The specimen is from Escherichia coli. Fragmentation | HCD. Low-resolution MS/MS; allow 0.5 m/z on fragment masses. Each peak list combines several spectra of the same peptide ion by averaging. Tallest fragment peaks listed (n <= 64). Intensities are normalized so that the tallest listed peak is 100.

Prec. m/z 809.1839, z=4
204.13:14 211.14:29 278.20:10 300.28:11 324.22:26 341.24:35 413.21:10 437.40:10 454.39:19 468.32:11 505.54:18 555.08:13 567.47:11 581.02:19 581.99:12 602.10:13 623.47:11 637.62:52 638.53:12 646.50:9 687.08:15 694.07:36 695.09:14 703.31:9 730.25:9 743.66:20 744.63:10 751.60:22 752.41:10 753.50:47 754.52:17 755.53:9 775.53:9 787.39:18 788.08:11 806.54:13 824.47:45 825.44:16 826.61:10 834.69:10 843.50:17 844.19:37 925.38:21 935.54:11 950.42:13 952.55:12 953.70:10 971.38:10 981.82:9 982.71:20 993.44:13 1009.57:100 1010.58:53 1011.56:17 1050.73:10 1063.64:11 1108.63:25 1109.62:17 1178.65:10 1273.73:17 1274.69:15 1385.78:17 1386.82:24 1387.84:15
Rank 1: LPIIGIC[+57.0215]LGHQAIVEAYGGYVGQAGEILHGK, probability 99%
Elemental formula: C147H233N39O41S
Backbone bonds with an ion: 18 of 30
Protein's organism: Escherichia coli
Order not shown by the fragments: L1-P2, G5-Q11, E15-A16, G18-Y20, G25-E26, G30-K31
Matched peaks:
y2	204.13
b2	211.14
b3	324.22
y3	341.24
b4	437.40
y4	454.39
y10^2+	505.54
y11^2+	555.08
y5	567.47
b11^2+	602.10
b12^2+	637.62
b13^2+	694.07
b14^2+	743.66
y7	753.50
y7 13C	754.52
y8	824.47
y8 13C	825.44
b16-18^2+	834.69
b16^2+	843.50
b17^2+	925.38
y9-17	935.54
y9	952.55
y10	1009.57
y10 13C	1010.58
b20^2+	1063.64
y11	1108.63
y11 13C	1109.62
b12	1273.73
b12 13C	1274.69
y14	1385.78
b13	1386.82
b13 13C	1387.84